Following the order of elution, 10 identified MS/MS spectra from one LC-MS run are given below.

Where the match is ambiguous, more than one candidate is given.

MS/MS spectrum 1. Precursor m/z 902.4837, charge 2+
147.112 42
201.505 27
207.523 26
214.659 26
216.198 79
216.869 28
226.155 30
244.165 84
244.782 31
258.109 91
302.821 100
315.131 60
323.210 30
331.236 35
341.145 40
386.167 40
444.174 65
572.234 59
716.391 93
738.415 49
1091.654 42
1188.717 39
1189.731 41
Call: GAEQETPPKKPQPATPK [strong, 90%]
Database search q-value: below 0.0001
Ion assignments: y1 = 147.112, y2-H2O = 226.155, y2 = 244.165, b3 = 258.109, PPK internal = 323.210, b4 = 386.167, y7 = 738.415, y10 = 1091.654, y11 = 1188.717

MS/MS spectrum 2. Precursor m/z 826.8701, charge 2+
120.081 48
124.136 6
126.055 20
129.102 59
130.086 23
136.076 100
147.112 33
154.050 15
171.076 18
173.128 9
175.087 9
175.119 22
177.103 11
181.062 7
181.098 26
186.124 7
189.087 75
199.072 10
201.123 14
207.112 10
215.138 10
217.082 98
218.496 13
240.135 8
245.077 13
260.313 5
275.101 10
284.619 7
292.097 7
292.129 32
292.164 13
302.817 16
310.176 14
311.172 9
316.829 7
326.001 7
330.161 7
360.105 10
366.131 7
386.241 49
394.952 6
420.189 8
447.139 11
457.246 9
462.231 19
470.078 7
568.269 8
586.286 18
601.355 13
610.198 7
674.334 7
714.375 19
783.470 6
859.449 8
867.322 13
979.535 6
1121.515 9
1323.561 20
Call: SEISDDEYKEFYK [very strong, 99%]
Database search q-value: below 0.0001
Ion assignments: immonium F = 120.081, y1-H2O = 129.102, y1-NH3 = 130.086, immonium Y = 136.076, y1 = 147.112, IS-CO internal = 173.128, a2 = 189.087, b2-H2O = 199.072, IS internal = 201.123, b2 = 217.082, DE internal = 245.077, y2-H2O = 292.164, y2 = 310.176, b3 = 330.161, DDE internal = 360.105, y3 = 457.246, y4-H2O = 568.269, y4 = 586.286, y5 = 714.375, y8 = 1121.515, y10 = 1323.561

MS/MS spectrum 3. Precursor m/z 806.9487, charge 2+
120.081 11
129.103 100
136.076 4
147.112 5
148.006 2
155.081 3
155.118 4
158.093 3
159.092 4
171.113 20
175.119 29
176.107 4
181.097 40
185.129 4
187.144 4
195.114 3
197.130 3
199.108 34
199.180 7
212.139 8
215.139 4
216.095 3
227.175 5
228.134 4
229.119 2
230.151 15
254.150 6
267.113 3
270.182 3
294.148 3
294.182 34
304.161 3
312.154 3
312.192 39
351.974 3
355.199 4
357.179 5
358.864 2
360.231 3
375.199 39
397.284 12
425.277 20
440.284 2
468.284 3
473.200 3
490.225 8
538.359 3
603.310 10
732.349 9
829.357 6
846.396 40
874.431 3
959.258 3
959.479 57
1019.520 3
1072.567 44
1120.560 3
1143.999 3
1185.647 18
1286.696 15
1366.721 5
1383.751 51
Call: TKPTIIINELDAER [very strong, 99%]
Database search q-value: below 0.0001
Ion assignments: y1-NH3 = 158.093, PT-CO internal = 171.113, y1 = 175.119, PT-H2O internal = 181.097, TI-CO internal = 187.144, TI-H2O internal = 197.130, PT internal = 199.108, II-CO internal = 199.180, b2-H2O = 212.139, TI internal = 215.139, II internal = 227.175, IN internal = 228.134, LD internal = 229.119, b2 = 230.151, PTI-H2O internal = 294.182, y2 = 304.161, PTI internal = 312.192, INE internal = 357.179, y3 = 375.199, PTII internal = 425.277, KPTI internal = 440.284, y4-NH3 = 473.200, y4 = 490.225, PTIII internal = 538.359, y5 = 603.310, y6 = 732.349, y7 = 846.396, y8 = 959.479, y9 = 1072.567, y10 = 1185.647, y11 = 1286.696, y12-NH3 = 1366.721, y12 = 1383.751

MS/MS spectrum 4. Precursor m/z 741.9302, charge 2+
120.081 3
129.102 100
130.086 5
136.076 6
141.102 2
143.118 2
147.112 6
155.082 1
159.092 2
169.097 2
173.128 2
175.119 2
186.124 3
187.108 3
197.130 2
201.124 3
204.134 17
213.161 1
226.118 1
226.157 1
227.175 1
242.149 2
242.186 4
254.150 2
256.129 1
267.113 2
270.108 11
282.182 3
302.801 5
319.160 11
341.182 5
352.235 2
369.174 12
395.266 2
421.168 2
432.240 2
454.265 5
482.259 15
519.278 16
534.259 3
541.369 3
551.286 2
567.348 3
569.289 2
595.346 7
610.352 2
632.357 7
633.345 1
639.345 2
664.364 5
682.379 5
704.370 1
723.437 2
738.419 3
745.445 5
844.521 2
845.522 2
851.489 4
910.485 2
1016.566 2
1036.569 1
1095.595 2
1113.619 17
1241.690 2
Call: AGIKPGDVLISIDGK [very strong, 99%]
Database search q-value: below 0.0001
Ion assignments: y1-H2O = 129.102, y1-NH3 = 130.086, y1 = 147.112, y2-H2O = 186.124, y2-NH3 = 187.108, y2 = 204.134, b3 = 242.149, PGD internal = 270.108, y3 = 319.160, b4-H2O = 352.235, PGDV internal = 369.174, y4 = 432.240, PGDVL internal = 482.259, y5 = 519.278, PGDVLI internal = 595.346, y6 = 632.357, b7 = 639.345, b8 = 738.419, y7 = 745.445, y8 = 844.521, b9 = 851.489, y10 = 1016.566, y11-H2O = 1095.595, y11 = 1113.619, y12 = 1241.690

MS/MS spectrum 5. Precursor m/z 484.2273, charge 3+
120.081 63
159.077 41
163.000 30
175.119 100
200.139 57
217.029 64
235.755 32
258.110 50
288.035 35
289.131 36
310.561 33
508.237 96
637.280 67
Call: AADLTGADVEAMMR [strong, 90%]
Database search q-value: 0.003
Ion assignments: TG internal = 159.077, y1 = 175.119, b3 = 258.110, y2-NH3 = 289.131, y4 = 508.237, y5 = 637.280

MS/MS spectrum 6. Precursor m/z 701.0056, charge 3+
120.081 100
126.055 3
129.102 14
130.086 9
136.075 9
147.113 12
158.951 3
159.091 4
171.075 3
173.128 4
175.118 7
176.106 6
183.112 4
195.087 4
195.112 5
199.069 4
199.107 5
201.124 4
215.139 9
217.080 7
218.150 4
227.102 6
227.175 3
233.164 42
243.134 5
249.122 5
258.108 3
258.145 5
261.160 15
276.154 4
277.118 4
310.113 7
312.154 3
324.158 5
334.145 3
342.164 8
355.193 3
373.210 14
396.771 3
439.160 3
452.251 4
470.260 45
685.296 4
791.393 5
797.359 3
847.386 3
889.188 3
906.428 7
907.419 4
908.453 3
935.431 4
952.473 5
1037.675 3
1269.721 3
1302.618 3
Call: FLFEGHDVHIDGYTPPEK [strong, 90%]
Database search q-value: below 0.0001
Ion assignments: immonium F = 120.081, y1-H2O = 129.102, y1-NH3 = 130.086, immonium Y = 136.075, y1 = 147.113, GH internal = 195.087, PP internal = 195.112, TP internal = 199.107, PE internal = 227.102, a2 = 233.164, FE-CO internal = 249.122, y2-H2O = 258.145, b2 = 261.160, y2 = 276.154, FE internal = 277.118, GHD internal = 310.113, PPE internal = 324.158, y3-H2O = 355.193, y3 = 373.210, EGHD internal = 439.160, y4-H2O = 452.251, y4 = 470.260, y7 = 791.393, y15²⁺ = 847.386, y8 = 906.428

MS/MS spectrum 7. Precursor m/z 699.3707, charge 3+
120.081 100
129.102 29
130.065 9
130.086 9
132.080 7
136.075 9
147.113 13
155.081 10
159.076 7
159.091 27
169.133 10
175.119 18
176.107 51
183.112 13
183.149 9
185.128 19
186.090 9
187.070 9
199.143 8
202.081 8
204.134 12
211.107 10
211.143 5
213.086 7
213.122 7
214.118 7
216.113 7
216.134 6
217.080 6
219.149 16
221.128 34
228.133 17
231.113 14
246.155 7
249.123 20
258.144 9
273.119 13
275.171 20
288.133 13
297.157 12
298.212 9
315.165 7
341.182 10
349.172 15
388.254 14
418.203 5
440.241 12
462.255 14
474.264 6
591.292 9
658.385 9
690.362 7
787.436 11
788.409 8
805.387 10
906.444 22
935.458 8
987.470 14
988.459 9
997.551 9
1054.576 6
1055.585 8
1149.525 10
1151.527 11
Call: LNSAVFPGSQGGPLM[Oxidation]HVIAGK [strong, 90%]
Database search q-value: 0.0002
Ion assignments: immonium F = 120.081, y1-H2O = 129.102, y1-NH3 = 130.086, y1 = 147.113, y2 = 204.134, b2-NH3 = 211.107, b2 = 228.133, y3-NH3 = 258.144, NSA internal = 273.119, y3 = 275.171, b3-H2O = 297.157, b3 = 315.165, y4 = 388.254, b16²⁺ = 805.387

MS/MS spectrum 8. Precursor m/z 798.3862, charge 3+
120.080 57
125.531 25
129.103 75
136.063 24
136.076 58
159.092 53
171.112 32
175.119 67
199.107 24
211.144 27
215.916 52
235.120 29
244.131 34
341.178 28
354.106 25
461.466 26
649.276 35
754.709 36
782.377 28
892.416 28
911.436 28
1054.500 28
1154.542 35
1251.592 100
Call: KDFDDTVAIHPTAAEEFVTMR [strong, 90%]
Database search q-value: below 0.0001
Ion assignments: immonium F = 120.080, y1 = 175.119, b2 = 244.131, y6 = 782.377, b8 = 892.416, y7 = 911.436, y10 = 1154.542, y11 = 1251.592

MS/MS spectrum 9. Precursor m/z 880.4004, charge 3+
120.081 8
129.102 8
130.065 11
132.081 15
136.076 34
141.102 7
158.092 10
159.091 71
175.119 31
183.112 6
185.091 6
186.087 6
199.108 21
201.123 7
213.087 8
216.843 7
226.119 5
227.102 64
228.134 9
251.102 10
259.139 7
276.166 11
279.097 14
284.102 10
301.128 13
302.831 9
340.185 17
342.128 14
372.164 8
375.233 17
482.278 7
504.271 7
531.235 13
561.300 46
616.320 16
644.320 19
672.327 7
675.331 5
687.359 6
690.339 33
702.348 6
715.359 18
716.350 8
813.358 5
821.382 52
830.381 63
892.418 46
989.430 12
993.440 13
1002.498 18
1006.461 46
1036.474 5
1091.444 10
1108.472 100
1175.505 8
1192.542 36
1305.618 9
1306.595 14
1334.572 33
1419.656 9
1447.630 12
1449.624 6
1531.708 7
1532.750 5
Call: REMNIADYDPELWNAMEGEVTR [very strong, 99%]
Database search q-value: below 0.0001
Ion assignments: immonium Y = 136.076, y1-NH3 = 158.092, immonium W = 159.091, y1 = 175.119, VT-H2O internal = 183.112, DP-CO internal = 185.091, NA internal = 186.087, PE-CO internal = 199.108, VT internal = 201.123, DP internal = 213.087, PE internal = 227.102, NI internal = 228.134, DY-CO internal = 251.102, y2-NH3 = 259.139, y2 = 276.166, DY internal = 279.097, WN internal = 301.128, PEL internal = 340.185, DPE internal = 342.128, WNA internal = 372.164, y3 = 375.233, y4 = 504.271, b4 = 531.235, y5 = 561.300, a5 = 616.320, b5 = 644.320, y6-H2O = 672.327, a6 = 687.359, y6 = 690.339, b6 = 715.359, b7-NH3 = 813.358, y7 = 821.382, b7 = 830.381, y8 = 892.418, y9-NH3 = 989.430, b8 = 993.440, y9 = 1006.461, b9-NH3 = 1091.444, b9 = 1108.472, y10-NH3 = 1175.505, y10 = 1192.542, y11 = 1305.618, b11 = 1334.572, a12 = 1419.656, b12 = 1447.630, y13 = 1531.708

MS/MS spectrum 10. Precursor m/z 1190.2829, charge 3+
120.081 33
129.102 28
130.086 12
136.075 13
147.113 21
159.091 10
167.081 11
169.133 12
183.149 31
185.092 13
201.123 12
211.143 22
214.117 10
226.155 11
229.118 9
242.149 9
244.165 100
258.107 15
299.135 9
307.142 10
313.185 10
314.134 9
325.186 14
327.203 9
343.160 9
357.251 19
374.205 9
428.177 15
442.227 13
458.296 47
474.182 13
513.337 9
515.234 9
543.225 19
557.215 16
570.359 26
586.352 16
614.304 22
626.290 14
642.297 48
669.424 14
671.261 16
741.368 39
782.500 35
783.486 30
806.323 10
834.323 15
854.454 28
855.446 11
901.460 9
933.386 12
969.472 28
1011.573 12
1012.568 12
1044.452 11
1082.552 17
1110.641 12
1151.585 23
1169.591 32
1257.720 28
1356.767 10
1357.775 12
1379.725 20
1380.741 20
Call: GQYGHVVIDLSPLPSGGEENYVFVNDIVGGVIPK [very strong, 99%]
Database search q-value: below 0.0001
Ion assignments: immonium F = 120.081, y1-H2O = 129.102, y1-NH3 = 130.086, immonium Y = 136.075, y1 = 147.113, SP-H2O internal = 167.081, PL-CO internal = 183.149, SP internal = 185.092, LS internal = 201.123, PL internal = 211.143, VN internal = 214.117, y2-H2O = 226.155, ID internal = 229.118, y2 = 244.165, PSGG internal = 299.135, VGGV internal = 313.185, IVGG internal = 327.203, NDI internal = 343.160, y3 = 357.251, PSGGE internal = 428.177, VNDI internal = 442.227, y5 = 513.337, a5 = 515.234, b5 = 543.225, PSGGEE internal = 557.215, y6 = 570.359, a6 = 614.304, b6 = 642.297, y7 = 669.424, b7 = 741.368, y8 = 782.500, b8 = 854.454, b9 = 969.472, y10 = 1011.573, b10 = 1082.552, y11 = 1110.641, b11-H2O = 1151.585, b11 = 1169.591, y12 = 1257.720, y13 = 1356.767, y13 M+1 = 1357.775, b13 = 1379.725

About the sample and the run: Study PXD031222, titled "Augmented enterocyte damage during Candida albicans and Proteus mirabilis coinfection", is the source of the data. Species in the dataset: Candida albicans and Proteus mirabilis HI4320. The sample: strain: HI4320; medium: KBM cell culture medium; treatment: none (unconditioned medium); time: 5 h. Enzyme used for proteolysis: trypsin. Mass spectrometer used: Q Exactive HF.